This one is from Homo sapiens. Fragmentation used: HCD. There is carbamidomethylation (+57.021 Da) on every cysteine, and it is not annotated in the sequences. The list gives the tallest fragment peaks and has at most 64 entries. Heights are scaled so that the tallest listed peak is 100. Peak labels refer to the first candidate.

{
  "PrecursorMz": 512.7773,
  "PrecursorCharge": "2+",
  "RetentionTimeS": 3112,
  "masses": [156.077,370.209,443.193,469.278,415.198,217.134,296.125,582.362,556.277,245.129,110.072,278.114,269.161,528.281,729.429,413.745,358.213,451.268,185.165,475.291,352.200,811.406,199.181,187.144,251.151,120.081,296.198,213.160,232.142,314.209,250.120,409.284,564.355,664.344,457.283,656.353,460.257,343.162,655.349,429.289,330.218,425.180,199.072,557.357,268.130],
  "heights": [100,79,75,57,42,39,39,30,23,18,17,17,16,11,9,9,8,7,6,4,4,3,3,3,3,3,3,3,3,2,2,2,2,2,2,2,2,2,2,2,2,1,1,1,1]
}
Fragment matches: 156.077 is y(1); 269.161 is y(2); 370.209 is y(3); 469.278 is y(4); 582.362 is y(5); 729.429 is y(6); 413.745 is y(7)^2; 199.072 is b(2); 296.125 is b(3); 443.193 is b(4); 556.277 is b(5); 655.349 is b(6); 251.151 is y(2)-18; 352.200 is y(3)-18; 451.268 is y(4)-18; 564.355 is y(5)-18; 278.114 is b(3)-18; 425.180 is b(4)-18; 268.130 is a(3); 415.198 is a(4); 528.281 is a(5); 185.165 is internal LV-28; 213.160 is internal LV; 217.134 is internal PF-28; 245.129 is internal PF; 296.198 is internal LVT-18; 314.209 is internal LVT; 358.213 is internal PFL; 457.283 is internal PFLV; 110.072 is imm. H; 120.081 is imm. F
Sequence: (pyro)-QSPFLVTLH (prob. 0.99)
Modifications: cyclisation to pyroglutamate on the N-terminus
Chemical formula: C49H73N11O13
Share of listed intensity explained: 95%
Bond coverage: 7 of 8
Neutral mass: 1023.540 Da
Order not fixed by the main ion series: Q1-S2